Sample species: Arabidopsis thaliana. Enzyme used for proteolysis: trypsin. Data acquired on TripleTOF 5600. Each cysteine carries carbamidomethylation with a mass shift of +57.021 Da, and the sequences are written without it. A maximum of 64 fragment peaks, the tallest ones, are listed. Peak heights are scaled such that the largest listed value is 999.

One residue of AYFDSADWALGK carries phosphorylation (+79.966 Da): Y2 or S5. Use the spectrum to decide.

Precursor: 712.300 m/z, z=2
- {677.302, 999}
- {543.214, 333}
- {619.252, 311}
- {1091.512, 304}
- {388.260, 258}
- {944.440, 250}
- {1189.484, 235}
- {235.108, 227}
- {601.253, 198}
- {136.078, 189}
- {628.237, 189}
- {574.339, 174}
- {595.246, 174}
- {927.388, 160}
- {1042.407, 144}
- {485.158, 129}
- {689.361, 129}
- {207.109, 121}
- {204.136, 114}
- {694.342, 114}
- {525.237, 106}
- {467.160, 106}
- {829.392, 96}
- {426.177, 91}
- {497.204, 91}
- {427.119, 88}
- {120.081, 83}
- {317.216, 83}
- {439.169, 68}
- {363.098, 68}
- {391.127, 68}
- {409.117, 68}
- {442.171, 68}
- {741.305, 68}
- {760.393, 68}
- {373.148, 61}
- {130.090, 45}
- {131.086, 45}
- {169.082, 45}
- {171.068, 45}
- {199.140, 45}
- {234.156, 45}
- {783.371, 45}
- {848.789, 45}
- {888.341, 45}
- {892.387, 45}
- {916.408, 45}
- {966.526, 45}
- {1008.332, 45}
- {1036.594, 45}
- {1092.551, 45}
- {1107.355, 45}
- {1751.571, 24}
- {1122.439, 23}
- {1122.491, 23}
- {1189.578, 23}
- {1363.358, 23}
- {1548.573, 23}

site: S5 | peptide: AYFDS[+79.9663]ADWALGK. The fragment evidence, b2 at 235.108, y10^2 at 595.246 and y10 at 1189.484, agrees with S5 but not with Y2.

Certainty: confident, 99%
Ion assignments: {"204.136": "y2 +GK", "317.216": "y3 +L", "388.260": "y4 +A", "574.339": "y5 +W", "689.361": "y6 +D", "760.393": "y7 +A", "927.388": "y8 +S[+79.9663]", "1042.407": "y9 +D", "1189.484": "y10 +F", "595.246": "y10^2", "235.108": "b2 +AY", "497.204": "b4 +FD", "944.440": "y9-H3PO4", "1091.512": "y10-H3PO4", "1122.491": "b10-H3PO4", "207.109": "a2", "373.148": "ADW internal", "120.081": "Imm-F", "136.078": "Imm-Y"}